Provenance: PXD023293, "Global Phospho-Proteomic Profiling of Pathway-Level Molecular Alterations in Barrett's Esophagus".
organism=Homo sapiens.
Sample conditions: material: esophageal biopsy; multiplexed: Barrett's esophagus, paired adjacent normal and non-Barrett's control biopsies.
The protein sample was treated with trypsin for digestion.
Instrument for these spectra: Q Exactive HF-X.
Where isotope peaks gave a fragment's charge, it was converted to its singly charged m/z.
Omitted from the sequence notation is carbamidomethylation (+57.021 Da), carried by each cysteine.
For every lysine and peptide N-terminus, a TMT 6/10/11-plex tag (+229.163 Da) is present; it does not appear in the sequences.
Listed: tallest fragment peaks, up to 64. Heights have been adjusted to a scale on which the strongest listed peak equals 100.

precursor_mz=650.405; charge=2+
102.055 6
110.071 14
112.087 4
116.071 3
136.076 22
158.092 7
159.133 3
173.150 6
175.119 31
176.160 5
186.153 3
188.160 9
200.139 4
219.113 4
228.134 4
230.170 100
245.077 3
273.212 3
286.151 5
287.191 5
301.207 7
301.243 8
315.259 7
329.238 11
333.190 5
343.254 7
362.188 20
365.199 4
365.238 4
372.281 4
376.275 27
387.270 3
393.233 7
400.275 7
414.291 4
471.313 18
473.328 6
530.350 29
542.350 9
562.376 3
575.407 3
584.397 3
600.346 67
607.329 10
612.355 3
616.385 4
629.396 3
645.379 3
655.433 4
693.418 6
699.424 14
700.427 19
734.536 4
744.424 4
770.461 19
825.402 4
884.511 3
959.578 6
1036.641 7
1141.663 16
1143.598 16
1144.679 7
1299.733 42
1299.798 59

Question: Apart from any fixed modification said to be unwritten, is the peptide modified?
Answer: No modification to report.

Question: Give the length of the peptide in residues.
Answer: Peptide length = 9 residues.

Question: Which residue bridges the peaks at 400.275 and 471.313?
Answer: Gap 71.038: alanine (A), residue mass 71.037.

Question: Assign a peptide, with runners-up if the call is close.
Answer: GLAALDGPK (high, 99%)

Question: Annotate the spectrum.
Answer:
230.170	tag ion
1299.798	parent
530.350	y3
376.275	y1
770.461	b6
471.313	b3
542.350	b4
400.275	b2
473.328	y2
287.191	b1
372.281	a2
655.433	b5
645.379	y4

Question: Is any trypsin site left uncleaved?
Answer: No site was missed.

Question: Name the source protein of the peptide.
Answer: Cytochrome P450 4X1 (CYP4X1, Q8N118), residues 124 to 132.

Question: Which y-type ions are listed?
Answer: y1, y2, y3 and y4.